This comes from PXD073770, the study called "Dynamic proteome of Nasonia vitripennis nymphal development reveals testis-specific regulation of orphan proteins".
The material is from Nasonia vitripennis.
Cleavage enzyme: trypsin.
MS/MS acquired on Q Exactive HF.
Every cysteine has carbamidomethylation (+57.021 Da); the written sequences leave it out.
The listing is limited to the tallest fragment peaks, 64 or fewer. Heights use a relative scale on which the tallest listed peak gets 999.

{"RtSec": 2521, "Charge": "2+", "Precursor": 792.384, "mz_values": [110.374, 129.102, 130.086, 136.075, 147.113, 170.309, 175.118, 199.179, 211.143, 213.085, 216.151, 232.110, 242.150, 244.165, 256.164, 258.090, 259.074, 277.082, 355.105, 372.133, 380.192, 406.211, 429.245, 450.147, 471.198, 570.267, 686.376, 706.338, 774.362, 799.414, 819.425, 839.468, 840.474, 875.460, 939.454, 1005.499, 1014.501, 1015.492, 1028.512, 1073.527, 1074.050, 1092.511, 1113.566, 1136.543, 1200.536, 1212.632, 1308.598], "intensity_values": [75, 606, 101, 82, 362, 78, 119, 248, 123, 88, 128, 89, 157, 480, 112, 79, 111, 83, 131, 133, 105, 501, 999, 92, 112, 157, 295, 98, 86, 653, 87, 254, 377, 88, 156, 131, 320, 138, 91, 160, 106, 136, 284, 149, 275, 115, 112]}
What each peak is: y1 +K = 147.113; y4 +PNA = 429.245; y7 +PCI = 799.414; y9 +SQ = 1014.501; y10 +V = 1113.566; y11 +V = 1212.632; b3 +NPC = 372.133; b4 +V = 471.198; b5 +V = 570.267; y1-H2O = 129.102; y1-NH3 = 130.086; b3-NH3 = 355.105
First choice: NPCVVSQPCIPNAK
Chance of being right: 0.90
Mods: only the fixed ones; Elemental formula: C66H110N20O21S2; Matched intensity: 42%; Bonds covered: 6 of 13; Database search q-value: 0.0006; Protein: Dumpy (A0A7M7QVF9); Residues: 14495-14508; Organism: Nasonia vitripennis